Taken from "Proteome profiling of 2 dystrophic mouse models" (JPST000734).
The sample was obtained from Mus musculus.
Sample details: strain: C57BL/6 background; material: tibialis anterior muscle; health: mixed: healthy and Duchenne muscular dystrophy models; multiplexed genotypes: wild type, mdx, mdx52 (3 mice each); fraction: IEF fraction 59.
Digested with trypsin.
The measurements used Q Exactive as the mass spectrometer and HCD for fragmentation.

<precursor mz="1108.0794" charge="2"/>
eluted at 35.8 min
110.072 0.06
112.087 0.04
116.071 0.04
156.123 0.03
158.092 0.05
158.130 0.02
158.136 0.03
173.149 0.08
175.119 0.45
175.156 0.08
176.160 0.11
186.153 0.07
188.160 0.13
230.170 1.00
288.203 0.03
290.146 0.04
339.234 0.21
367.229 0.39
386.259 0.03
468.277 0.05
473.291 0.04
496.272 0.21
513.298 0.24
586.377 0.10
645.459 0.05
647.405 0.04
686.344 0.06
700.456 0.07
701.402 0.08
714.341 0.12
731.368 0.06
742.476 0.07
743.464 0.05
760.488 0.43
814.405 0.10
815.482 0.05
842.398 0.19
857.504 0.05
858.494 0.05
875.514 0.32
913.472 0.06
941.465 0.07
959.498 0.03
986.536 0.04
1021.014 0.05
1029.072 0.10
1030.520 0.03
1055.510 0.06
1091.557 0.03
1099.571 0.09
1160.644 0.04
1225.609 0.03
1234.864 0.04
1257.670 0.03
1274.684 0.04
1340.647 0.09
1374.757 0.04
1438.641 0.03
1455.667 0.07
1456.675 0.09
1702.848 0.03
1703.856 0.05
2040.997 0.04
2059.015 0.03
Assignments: 110.072 = imm H | 112.087 = imm R-NH3 | 158.092 = y1-NH3+ | 175.119 = y1+ | 230.170 = tag ion | 290.146 = y2+ | 339.234 = a1+ | 367.229 = b1+ | 468.277 = a2+ | 473.291 = internal K[TMT6plex]D | 496.272 = b2+ | 586.377 = internal DIK[TMT6plex] | 647.405 = y3+ | 686.344 = a3+ | 701.402 = internal DDIK[TMT6plex] | 714.341 = b3+ | 742.476 = y4-H2O+ | 743.464 = y4-NH3+ | 760.488 = y4+ | 814.405 = a4+ | 842.398 = b4+ | 857.504 = y5-H2O+ | 858.494 = y5-NH3+ | 875.514 = y5+ | 913.472 = a5+ | 941.465 = b5+ | 1021.014 = b13++ | 1055.510 = b6+ | 1099.571 = precursor-NH3++ | 1160.644 = y8+ | 1225.609 = b8+ | 1257.670 = y9-NH3+ | 1274.684 = y9+ | 1340.647 = b9+ | 1438.641 = b10-NH3+ | 1455.667 = b10+ | 1456.675 = b10+ isotope | 1702.848 = y12-NH3+ | 1703.856 = y12-NH3+ isotope
Call: [TMT6plex]-HEW[Dioxidation]QVNGLDDIK[TMT6plex]DR - high, 90%
Modified residues: a TMT 6/10/11-plex tag on the N-terminus, dioxidation on W3 and a TMT 6/10/11-plex tag on K12 | Monoisotopic mass: 2214.1435 Da | Precursor error: +0.3 ppm | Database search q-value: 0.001 | Neutral mass: 2214.144 Da | Residues the ladder does not order: G7-L8